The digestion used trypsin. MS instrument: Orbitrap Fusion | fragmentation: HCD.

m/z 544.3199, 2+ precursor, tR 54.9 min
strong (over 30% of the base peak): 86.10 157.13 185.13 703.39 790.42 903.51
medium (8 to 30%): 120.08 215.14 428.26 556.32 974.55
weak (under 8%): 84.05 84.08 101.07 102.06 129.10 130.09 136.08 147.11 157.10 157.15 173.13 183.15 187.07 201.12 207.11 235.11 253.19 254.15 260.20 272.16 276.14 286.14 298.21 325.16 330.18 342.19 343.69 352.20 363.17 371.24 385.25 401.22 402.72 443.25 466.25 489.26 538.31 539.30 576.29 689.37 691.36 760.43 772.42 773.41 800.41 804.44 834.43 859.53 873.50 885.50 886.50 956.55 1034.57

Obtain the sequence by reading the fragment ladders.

The precursor at m/z 544.3199, charge 2+, has a neutral mass of 1086.625 Da.

Stepping through the y ions from the C-terminus, beginning from water plus a proton (19.018):
y2 215.14: +196.12 = a gap that could be P + V
y3 371.24: +156.10 = R
y4 428.26: +57.02 = G
y5 556.32: +128.06 = Q
y6 703.39: +147.07 = F
y7 790.42: +87.03 = S
y8 903.51: +113.09 = L/I
y9 974.55: +71.04 = A
From the last y ion up to MH+: 113.08 = L/I

The b ions, taken from the N-terminus, build up from a proton (1.007):
b2 185.13: +184.12 = a gap that could be A + L/I
b3 298.21: +113.08 = L/I
b4 385.25: +87.04 = S
b 873.50: +488.25 = a gap of unknown composition
Interval from the last b ion to the full peptide (MH+ less H2O): 196.12 = a gap that could be P + V

That gives LALSFQGR[196.12 Da]; these steps do not settle the rest. Mass does not tell L from I, so L stands for either.

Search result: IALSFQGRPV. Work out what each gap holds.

The gap of 196.12 is PV, calculated 196.121.
Total: 1086.619 Da calculated, 1086.625 Da from the precursor.

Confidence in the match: 99%
Explained peaks:
immonium Q-17 84.05
immonium L/I 86.10
immonium Q 101.07
immonium F 120.08
a2 157.13
LS-28 internal 173.13
b2 185.13
LS internal 201.12
SF-28 internal 207.11
y2 215.14
SF internal 235.11
ALS-18 internal 254.15
ALS internal 272.16
FQ internal 276.14
b3 298.21
QGR internal 342.19
y6-17^2+ 343.69
y6^2+ 352.20
SFQ internal 363.17
y3 371.24
b4 385.25
y4 428.26
y8-18^2+ 443.25
y5-17 539.30
y5 556.32
y6 703.39
y7 790.42
b8 873.50
y8-18 885.50
y8 903.51
y9 974.55